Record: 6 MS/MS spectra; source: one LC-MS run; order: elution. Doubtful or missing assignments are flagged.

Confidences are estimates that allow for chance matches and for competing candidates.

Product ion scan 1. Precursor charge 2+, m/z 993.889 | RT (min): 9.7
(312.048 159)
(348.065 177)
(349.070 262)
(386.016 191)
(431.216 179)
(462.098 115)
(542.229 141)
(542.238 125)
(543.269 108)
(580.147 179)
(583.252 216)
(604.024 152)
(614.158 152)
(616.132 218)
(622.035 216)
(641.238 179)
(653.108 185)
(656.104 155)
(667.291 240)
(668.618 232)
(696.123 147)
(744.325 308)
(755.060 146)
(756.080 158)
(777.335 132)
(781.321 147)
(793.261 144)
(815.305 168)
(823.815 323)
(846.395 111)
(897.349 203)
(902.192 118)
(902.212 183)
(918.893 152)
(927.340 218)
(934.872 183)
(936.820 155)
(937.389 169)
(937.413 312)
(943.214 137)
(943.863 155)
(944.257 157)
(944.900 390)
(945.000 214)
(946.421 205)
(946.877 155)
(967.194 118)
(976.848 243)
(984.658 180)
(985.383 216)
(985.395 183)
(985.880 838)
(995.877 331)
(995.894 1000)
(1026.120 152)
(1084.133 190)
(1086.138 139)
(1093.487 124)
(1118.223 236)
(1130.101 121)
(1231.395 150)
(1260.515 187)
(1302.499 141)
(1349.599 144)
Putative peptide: NNQGQQQNMESSGS(ph)QGGR
Reliability: weak, 55%
Interpreted peaks: 944.900: prec-98^2+, 985.383: prec-17^2+, 641.238: y6, 815.305: y8, 781.321: b7-17, 542.229: b5, 543.269: y6-98

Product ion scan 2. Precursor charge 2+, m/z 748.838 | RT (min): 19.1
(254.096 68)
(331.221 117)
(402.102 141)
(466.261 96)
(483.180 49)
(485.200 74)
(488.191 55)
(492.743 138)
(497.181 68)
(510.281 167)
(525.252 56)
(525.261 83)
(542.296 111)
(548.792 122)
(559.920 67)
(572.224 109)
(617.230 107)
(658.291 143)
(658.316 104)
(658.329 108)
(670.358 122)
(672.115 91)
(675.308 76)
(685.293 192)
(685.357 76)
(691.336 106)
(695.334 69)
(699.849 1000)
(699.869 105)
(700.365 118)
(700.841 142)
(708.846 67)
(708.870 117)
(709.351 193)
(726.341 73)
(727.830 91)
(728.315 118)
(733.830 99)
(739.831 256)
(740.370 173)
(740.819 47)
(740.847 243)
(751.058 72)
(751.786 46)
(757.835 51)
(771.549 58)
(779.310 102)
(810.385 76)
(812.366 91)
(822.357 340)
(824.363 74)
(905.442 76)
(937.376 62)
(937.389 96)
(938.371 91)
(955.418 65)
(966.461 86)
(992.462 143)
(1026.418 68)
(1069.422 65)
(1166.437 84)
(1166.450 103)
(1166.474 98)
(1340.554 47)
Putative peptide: SAY(ph)LGLHDNDRR
Reliability: very weak, 30%
Interpreted peaks: 699.849: prec-98^2+, 822.357: b7, 739.831: prec-18^2+, 685.293: b6, 658.291: y5-17, 402.102: b3, 331.221: y2, 1166.450: b10, 812.366: y6, 675.308: y5, 497.181: b4-18, 937.376: b8

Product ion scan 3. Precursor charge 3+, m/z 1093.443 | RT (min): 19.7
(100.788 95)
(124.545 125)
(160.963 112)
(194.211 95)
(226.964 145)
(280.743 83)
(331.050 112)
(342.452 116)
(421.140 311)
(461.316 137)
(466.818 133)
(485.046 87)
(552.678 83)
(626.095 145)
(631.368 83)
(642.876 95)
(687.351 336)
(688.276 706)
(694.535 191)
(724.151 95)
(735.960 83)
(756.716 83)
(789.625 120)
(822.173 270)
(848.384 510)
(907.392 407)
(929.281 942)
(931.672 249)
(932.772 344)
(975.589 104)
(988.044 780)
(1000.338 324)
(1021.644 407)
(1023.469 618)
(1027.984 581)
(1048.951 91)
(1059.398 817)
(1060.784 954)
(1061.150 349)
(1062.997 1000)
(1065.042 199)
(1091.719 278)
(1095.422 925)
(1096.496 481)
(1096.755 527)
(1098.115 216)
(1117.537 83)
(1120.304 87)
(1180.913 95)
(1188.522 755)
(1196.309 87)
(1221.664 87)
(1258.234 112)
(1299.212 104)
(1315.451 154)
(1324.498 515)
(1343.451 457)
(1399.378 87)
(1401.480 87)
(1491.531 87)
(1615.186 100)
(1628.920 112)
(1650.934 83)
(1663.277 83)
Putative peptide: AC(cam)AC(cam)AHGM(ox)LAEDGASC(cam)REYAGYLLYS(ph)ER selected as M+1
Reliability: very weak, 10%
Also possible: AC(cam)AC(cam)AHGM(ox)LAEDGASC(cam)REYAGY(ph)LLYSER selected as M+1 [very weak, 10%]; AC(cam)AC(cam)AHGM(ox)LAEDGASC(cam)REYAGYLLY(ph)SER selected as M+1 [very weak, 5%]; AC(cam)AC(cam)AHGM(ox)LAEDGASC(cam)REY(ph)AGYLLYSER selected as M+1 [very weak, 5%]
These differ only in where the modification sits.
Interpreted peaks (first sequence): 1059.398: b10, 1023.469: y7, 1096.496: y19-98^2+

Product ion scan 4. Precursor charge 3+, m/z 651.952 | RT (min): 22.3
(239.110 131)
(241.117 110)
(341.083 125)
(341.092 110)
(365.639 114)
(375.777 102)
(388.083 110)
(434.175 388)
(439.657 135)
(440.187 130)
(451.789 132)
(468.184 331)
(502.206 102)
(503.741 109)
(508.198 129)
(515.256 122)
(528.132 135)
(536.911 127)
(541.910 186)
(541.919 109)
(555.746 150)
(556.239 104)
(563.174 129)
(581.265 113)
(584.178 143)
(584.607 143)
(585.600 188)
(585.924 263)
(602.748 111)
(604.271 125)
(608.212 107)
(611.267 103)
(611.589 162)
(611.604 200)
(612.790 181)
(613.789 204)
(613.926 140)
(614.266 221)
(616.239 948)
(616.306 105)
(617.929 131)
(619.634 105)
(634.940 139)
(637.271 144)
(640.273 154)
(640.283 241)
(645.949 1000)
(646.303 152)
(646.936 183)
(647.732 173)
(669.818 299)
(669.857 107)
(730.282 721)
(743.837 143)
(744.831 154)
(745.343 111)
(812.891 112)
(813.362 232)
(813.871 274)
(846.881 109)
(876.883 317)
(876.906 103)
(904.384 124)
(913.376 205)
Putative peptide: NSEHITYLEHNPY(ph)EK
Reliability: very strong, 98%
Share of listed intensity explained: 43% | Cleavages seen: 8 of 14 | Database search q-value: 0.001 | Protein match: Cell division cycle 5-like protein (CDC5L, Q99459)
Interpreted peaks: 645.949: prec-18^3+, 616.239: y4, 730.282: y5, 434.175: y6^2+, 468.184: b4, 876.883: y13^2+, 669.818: b11^2+, 541.910: y12^3+, 612.790: b10^2+, 584.178: int. NPY(ph)E, 743.837: y11^2+, 440.187: a4, 604.271: b10-17^2+, 904.384: b14^2+, 365.639: y5^2+, 581.265: b5

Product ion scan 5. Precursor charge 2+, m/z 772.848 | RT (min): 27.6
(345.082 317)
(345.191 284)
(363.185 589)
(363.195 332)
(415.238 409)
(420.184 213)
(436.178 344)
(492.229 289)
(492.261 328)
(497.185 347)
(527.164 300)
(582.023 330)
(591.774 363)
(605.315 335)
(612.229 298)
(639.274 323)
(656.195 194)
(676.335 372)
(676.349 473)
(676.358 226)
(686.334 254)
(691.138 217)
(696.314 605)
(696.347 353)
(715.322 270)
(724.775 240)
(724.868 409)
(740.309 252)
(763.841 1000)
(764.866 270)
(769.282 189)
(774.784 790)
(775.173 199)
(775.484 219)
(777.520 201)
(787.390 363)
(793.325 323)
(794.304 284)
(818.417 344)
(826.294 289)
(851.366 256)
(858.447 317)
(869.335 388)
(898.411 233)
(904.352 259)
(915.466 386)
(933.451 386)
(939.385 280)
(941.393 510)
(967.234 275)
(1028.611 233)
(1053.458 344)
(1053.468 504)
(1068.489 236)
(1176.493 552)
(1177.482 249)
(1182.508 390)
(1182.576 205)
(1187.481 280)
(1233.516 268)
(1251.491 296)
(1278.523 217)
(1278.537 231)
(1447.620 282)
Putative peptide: PGLTY(ph)QEALESEK
Reliability: very strong, 99%
Share of listed intensity explained: 30% | Cleavages seen: 9 of 12 | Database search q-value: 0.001 | Protein match: Bromodomain adjacent to zinc finger domain protein 1A (BAZ1A, Q9NRL2)
Interpreted peaks: 763.841: prec-18^2+, 363.185: y3, 1176.493: y9, 1053.468: b9, 676.349: y6, 1182.508: b10, 869.335: b7, 933.451: y8, 787.390: y7-18, 605.315: y5, 639.274: y10^2+, 492.229: y4, 1447.620: y12, 715.322: y12-18^2+, 740.309: b6

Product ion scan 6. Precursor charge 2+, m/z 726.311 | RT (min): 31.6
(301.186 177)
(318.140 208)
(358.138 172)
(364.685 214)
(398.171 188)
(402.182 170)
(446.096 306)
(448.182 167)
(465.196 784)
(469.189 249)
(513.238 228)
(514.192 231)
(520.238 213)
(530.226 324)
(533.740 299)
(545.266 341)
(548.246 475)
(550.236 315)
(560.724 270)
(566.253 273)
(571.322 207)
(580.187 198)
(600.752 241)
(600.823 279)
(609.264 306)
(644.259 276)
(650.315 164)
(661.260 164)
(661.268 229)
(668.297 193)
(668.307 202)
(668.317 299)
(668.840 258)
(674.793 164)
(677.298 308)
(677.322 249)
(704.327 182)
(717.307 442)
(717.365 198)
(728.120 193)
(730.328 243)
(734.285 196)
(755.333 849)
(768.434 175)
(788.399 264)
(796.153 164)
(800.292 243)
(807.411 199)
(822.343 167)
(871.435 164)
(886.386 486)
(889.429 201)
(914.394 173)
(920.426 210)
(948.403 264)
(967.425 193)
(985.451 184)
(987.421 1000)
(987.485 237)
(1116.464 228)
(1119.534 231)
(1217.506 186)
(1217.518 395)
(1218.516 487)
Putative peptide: SFTETMSSLS(ph)PGK
Reliability: strong, 90%
Also possible: SFTETMSS(ph)LSPGK [very weak, 10%]
These differ only in where the modification sits.
Share of listed intensity explained: 43% | Cleavages seen: 7 of 12 | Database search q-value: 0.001 | Protein match: MYG1 exonuclease (MYG1, Q9HB07)
Interpreted peaks (first sequence): 987.421: y9, 755.333: y7, 465.196: b4, 1218.516: y11 isotope, 886.386: y8, 548.246: b5-18, 717.307: prec-18^2+, 1217.518: y11, 609.264: y11^2+, 566.253: b5, 788.399: y8-98, 677.322: prec-98^2+, 600.752: y11-17^2+, 1119.534: y11-98, 1116.464: y10, 318.140: b3-18, 889.429: y9-98, 668.297: y6, 301.186: y3

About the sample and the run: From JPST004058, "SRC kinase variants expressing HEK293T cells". The sample was prepared from Homo sapiens. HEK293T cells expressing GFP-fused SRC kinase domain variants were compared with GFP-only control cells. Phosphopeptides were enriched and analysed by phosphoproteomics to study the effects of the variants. Recorded for this sample: strain: HEK293T; material: cell lysate; extract: TiO2 phosphopeptide enrichment. Proteins were subjected to digestion with trypsin.